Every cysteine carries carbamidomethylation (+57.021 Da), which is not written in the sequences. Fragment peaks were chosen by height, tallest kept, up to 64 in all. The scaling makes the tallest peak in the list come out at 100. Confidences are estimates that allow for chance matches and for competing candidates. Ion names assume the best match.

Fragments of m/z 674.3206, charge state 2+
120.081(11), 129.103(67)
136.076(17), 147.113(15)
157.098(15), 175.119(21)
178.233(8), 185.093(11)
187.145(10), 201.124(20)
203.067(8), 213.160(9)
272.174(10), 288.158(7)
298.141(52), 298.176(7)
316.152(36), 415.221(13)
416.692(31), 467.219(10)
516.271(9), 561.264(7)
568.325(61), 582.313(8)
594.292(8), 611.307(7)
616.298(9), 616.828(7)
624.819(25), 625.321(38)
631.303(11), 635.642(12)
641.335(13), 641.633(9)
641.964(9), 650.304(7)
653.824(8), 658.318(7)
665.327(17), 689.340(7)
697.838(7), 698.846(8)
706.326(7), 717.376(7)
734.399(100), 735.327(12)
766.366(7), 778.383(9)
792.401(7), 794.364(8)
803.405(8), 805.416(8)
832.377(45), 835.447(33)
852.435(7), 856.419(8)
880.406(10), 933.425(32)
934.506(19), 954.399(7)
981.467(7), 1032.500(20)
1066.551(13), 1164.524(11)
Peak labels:
| m/z | ion |
|---|---|
| 175.12 | y1 +R |
| 568.33 | y5 |
| 735.33 | y6 +S(+79.97) |
| 832.38 | y7 +P |
| 416.69 | y7(2+) |
| 933.43 | y8 +T |
| 467.22 | y8(2+) |
| 1032.50 | y9 +V |
| 203.07 | b2 +DS |
| 316.15 | b3 +I |
| 415.22 | b4 +V |
| 516.27 | b5 +T |
| 734.40 | y7-98 |
| 835.45 | y8-98 |
| 934.51 | y9-98 |
| 298.14 | b3-18 |
| 288.16 | a3 |
| 665.33 | precursor-18(2+) |
| 201.12 | internal SI |
| 213.16 | internal IV |
| 298.18 | internal VTP |
Best hit: DSIVTPS(+79.97)PPQAR
Reliability: very strong
Modified residues: phosphorylation on S7 | Theoretical neutral mass: 1346.6231 Da | Mass error: +2.6 ppm | Explained intensity: 53% | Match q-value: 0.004 | Protein: Mitochondrial fission factor (Mff, Q6PCP5) | Species: Mus musculus | Precursor neutral mass: 1346.627 Da

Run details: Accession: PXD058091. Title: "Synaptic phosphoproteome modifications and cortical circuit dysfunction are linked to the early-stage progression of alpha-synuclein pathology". The biological material was derived from Mus musculus. The sample: strain: C57; material: sensorimotor cortex homogenate; treatment: alpha-synuclein preformed fibrils; time: 3 months post-injection; extract: phosphopeptide enrichment (PolyMAC). Digestion protease: trypsin. Fragmentation was carried out by HCD, with Orbitrap Fusion Lumos as the instrument.